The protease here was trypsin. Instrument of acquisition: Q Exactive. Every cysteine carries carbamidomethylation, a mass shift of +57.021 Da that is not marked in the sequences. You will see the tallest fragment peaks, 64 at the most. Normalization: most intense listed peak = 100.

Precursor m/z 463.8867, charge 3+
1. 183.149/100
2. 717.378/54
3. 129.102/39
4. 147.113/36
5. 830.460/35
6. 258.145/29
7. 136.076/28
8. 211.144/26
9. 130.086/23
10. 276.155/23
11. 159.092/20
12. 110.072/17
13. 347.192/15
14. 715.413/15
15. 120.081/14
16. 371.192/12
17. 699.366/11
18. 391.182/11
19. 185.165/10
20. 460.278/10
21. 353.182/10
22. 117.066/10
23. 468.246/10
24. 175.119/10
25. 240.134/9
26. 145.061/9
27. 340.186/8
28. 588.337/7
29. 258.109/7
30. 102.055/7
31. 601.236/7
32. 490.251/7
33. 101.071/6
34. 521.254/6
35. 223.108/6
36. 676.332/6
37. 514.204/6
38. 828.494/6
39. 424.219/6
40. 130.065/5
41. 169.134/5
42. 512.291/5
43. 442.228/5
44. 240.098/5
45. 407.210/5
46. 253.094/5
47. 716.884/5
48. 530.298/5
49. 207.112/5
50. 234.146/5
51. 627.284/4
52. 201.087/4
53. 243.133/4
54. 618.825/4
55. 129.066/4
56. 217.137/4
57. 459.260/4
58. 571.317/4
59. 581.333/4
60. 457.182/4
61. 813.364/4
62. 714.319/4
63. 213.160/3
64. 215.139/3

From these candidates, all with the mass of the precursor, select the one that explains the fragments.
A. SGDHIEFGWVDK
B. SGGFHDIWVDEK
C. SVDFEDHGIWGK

Option B: SGGFHDIWVDEK. b and y ions matched: 2 for A, 9 for B and 1 for C.

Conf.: almost certain, 99%
Fragment assignments: 102.055 imm(E) | 110.072 imm(H) | 117.066 a2 | 120.081 imm(F) | 129.102 y1-18 | 130.086 y1-17 | 145.061 b2 | 147.113 y1 | 159.092 imm(W) | 258.145 y2-18 | 276.155 y2 | 391.182 y3 | 457.182 int. GFHD | 490.251 y4 | 521.254 y8^2+ | 601.236 b6 | 676.332 y5 | 714.319 b7